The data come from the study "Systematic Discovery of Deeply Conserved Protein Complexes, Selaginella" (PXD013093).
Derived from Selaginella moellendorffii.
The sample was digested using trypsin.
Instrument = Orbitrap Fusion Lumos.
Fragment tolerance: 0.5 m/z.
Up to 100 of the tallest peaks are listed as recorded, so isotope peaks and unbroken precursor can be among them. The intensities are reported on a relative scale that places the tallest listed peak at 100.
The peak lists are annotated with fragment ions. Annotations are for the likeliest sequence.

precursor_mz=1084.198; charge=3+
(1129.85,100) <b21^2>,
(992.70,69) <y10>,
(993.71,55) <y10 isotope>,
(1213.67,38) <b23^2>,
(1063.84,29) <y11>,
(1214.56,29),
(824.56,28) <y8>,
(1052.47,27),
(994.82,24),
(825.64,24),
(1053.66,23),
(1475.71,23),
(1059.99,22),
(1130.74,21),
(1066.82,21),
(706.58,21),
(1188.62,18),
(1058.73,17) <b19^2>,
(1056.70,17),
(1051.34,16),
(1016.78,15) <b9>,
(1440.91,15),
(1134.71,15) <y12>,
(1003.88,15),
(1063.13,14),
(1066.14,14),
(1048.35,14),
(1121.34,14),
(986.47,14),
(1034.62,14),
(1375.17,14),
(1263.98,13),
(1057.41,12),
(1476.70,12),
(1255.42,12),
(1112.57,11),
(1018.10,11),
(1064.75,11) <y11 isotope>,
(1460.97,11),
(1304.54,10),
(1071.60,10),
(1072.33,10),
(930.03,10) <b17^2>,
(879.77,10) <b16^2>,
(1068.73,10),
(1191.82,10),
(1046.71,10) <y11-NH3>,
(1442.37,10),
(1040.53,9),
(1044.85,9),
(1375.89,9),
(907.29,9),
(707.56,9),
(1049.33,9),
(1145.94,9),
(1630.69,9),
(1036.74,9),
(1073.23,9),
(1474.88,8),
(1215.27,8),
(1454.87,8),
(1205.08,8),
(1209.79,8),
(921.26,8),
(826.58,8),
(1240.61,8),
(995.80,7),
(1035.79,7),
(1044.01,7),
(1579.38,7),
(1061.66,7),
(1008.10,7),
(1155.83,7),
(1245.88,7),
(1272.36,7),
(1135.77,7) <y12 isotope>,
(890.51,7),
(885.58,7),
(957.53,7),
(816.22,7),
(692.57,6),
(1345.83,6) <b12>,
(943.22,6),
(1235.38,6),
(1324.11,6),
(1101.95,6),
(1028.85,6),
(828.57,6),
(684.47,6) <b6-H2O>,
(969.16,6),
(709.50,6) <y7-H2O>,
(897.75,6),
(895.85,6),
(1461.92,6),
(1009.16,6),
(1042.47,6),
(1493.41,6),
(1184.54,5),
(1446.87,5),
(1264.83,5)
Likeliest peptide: KSEEEVKGEESIQGVQTQEAAPAPPEEAPGK as its M+1 isotope (very likely, 90%)
Calculated mass: 3248.5685 Da
Share of listed intensity explained: 32%
Bonds covered: 8 of 30
Neutral mass: 3249.572 Da (M+1 peak)
Stretches of unproven order: K1-E9, E10-I12, Q13-Q16, Q18-E19, P22-A23, P24-K31